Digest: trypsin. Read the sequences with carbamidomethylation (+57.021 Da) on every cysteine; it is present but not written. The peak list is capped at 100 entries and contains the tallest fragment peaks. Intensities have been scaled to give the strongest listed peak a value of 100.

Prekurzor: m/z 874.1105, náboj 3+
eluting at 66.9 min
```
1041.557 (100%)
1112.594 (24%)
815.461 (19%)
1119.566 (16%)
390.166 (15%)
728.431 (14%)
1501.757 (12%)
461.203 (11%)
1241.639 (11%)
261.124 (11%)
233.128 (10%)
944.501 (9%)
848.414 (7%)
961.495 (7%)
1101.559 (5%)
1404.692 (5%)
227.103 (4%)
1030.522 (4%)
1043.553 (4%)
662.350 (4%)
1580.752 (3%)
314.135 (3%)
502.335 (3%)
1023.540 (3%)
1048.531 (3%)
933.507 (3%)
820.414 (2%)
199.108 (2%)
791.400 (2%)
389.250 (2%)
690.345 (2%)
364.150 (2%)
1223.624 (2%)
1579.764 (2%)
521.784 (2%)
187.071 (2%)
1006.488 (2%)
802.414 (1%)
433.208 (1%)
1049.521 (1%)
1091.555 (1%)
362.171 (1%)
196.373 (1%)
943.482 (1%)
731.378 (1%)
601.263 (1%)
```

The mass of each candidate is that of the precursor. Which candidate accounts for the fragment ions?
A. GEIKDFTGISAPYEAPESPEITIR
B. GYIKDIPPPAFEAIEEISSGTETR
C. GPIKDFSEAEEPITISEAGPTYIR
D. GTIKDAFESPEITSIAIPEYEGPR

A - GEIKDFTGISAPYEAPESPEITIR.

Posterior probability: 99%
Peak labels:
- b2, 187.071
- int PE-CO, 199.108
- int PE, 227.103
- int PY-CO, 233.128
- int PY, 261.124
- int PES, 314.135
- int DFT, 364.150
- y3, 389.250
- int PYE, 390.166
- int APYE, 461.203
- y4, 502.335
- a6, 662.350
- b6, 690.345
- y6, 728.431
- b7, 791.400
- y7, 815.461
- a8, 820.414
- b8, 848.414
- a9, 933.507
- b9-H2O, 943.482
- y8, 944.501
- b9, 961.495
- y9-H2O, 1023.540
- b10-H2O, 1030.522
- y9, 1041.557
- b10, 1048.531
- b11-H2O, 1101.559
- y10, 1112.594
- b11, 1119.566
- y11, 1241.639
- y12, 1404.692
- y13, 1501.757
- b15, 1579.764